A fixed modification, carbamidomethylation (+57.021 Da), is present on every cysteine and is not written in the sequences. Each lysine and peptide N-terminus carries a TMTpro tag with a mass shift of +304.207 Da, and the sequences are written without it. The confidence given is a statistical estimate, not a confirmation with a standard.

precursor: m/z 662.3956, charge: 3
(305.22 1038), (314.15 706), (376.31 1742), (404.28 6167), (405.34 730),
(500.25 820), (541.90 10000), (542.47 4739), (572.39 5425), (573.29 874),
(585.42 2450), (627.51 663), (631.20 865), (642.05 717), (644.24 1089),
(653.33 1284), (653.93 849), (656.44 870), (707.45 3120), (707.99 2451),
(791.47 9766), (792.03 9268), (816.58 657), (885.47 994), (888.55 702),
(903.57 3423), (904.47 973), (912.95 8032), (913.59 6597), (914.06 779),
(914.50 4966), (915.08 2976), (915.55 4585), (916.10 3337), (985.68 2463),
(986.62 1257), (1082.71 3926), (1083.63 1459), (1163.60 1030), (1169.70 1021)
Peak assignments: 888.55 = y5, 985.68 = y6, 1082.71 = y7, 541.90 = y7(2+), 1169.70 = y8, 585.42 = y8(2+), 707.45 = y10(2+), 404.28 = b1, 572.39 = b3, 816.58 = b5, 903.57 = b6, 885.47 = b6-18, 376.31 = a1, 791.47 = y4 or y12(2+), 656.44 = parent-18(3+), 405.34 = b1 M+1, 573.29 = b3 M+1, 904.47 = b6 M+1, 986.62 = y6 M+1, 1083.63 = y7 M+1
Ranking:
* VPAPFSPPPSKPR (near certain)
Modifications: only the fixed ones
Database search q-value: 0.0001
From protein: NHS-like protein 3 (NHSL3, Q9P206)
Location: 607-619
Precursor neutral mass: 1984.165 Da

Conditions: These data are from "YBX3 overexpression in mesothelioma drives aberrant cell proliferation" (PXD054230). The sample was obtained from Homo sapiens. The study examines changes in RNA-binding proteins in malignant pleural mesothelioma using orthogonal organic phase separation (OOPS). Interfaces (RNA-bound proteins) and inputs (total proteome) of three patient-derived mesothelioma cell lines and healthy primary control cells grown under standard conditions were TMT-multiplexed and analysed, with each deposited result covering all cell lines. The sample: material: cultured cells; mixed conditions: mesothelioma patient-derived cell lines 7T, 8T, 13T and healthy primary control cells. Enzyme used for proteolysis: trypsin. Which instrument and fragmentation? Orbitrap Fusion Lumos and CID. Fragments were measured at unit resolution, so match them within 0.5 m/z.